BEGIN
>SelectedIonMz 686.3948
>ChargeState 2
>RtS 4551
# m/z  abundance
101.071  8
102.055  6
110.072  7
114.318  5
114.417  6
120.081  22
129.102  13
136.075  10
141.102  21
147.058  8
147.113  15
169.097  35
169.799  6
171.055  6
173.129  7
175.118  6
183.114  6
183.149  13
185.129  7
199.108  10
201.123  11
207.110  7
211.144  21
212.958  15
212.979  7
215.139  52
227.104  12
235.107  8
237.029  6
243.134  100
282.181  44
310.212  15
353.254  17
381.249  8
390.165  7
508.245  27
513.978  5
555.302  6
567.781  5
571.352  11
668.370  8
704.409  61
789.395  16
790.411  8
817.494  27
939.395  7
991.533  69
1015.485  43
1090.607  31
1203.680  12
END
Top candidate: APLVC(+71.04)LPVFVSR
Assignment confidence: 0.99
Modified residues: propionamide on C5
Molecular formula: C64H106N16O15S
Theoretical neutral mass: 1370.7744 Da
Mass error: +0.5 ppm
Bond coverage: 6 of 11
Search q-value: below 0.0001
Neutral mass: 1370.775 Da
Stretches of unproven order: A1-P2, P7-S11
Annotated peaks:
- 175.118: y1
- 704.409: y6
- 817.494: y7
- 991.533: y8
- 1090.607: y9
- 1203.680: y10
- 169.097: b2
- 282.181: b3
- 381.249: b4
- 555.302: b5
- 668.370: b6
- 141.102: a2
- 353.254: a4
- 310.212: internal PLV
- 120.081: imm. F

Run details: Source species: Bos taurus. Experimental condition: strain: German Holstein; material: kidney cortex and medulla; medium: total mixed ration, 15% crude protein. The proteins underwent trypsin digestion. Instrument: Q Exactive HF.